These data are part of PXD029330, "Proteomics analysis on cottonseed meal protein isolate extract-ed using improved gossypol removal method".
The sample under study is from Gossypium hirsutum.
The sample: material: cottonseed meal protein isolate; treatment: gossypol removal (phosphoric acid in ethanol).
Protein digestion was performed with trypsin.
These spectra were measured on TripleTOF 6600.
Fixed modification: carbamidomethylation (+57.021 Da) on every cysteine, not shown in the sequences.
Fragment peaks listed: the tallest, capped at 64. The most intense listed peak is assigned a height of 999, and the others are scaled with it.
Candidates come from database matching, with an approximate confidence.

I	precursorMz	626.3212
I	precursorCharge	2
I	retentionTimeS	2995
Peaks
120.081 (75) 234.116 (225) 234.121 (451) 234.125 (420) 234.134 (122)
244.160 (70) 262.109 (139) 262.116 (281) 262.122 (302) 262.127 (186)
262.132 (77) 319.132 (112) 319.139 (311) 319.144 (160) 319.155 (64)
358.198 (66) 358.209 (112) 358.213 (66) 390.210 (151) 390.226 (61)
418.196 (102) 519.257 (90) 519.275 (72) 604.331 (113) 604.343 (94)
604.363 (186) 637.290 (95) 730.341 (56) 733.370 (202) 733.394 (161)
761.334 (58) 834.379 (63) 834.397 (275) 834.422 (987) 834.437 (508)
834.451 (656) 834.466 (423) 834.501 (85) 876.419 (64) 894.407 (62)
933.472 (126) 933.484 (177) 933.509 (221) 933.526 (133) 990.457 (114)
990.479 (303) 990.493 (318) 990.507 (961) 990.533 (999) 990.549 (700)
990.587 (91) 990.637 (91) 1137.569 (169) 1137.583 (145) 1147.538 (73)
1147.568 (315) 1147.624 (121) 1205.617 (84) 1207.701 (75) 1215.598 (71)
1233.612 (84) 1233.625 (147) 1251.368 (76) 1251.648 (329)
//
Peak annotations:
y_3 +NPK	358.21
y_5 +FV	604.34
y_6 +E	733.39
y_7 +T	834.44
y_8 +V	933.51
y_9 +G	990.53
y_10 +F	1137.58
b_2 +NF	262.12
b_3 +G	319.14
b_5 +VT	519.26
y_6-H2O++	358.20
b_8-H2O	876.42
b_9-H2O	990.46
a_2	234.13
F immonium	120.08
Matches: {"NFGVTEFVNPK": "99%"}
Modified residues: none
Formula: C58H86N14O17
Monoisotopic mass: 1250.6295 Da
Bond coverage: 7 of 10
Observed mass: 1250.628 Da
Stretches of unproven order: F7-V8, N9-K11